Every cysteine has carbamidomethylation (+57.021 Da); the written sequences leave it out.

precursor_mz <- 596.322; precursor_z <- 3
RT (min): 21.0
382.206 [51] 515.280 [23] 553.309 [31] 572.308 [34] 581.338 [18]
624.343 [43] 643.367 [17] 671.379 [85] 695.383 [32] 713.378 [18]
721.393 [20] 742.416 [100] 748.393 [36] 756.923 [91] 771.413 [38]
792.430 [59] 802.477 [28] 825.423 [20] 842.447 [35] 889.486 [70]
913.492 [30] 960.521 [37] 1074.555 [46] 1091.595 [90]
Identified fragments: 515.280 (b5); 572.308 (b6 +G); 671.379 (b7 +V); 742.416 (b8 +A); 889.486 (b9 +F); 960.521 (b10 +A); 1074.555 (b11 +N); 721.393 (b15++); 756.923 (b16++ +A); 792.430 (b17++ +A); 748.393 (b16-NH3++)
Interpretation: ASIDKGVAFANKPAAAAAN, 99%
Mods: none
Formula: C78H127N23O25
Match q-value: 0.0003
Observed mass: 1785.944 Da
Order not fixed by the main ion series: A1-K5, K12-A15, A18-N19

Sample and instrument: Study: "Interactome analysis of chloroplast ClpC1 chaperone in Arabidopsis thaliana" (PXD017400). The sample is from Arabidopsis thaliana. Sample conditions: material: rosette leaf, StrepTactin affinity eluate. The peptides result from digestion with trypsin. Mass spectrometer used: Q Exactive.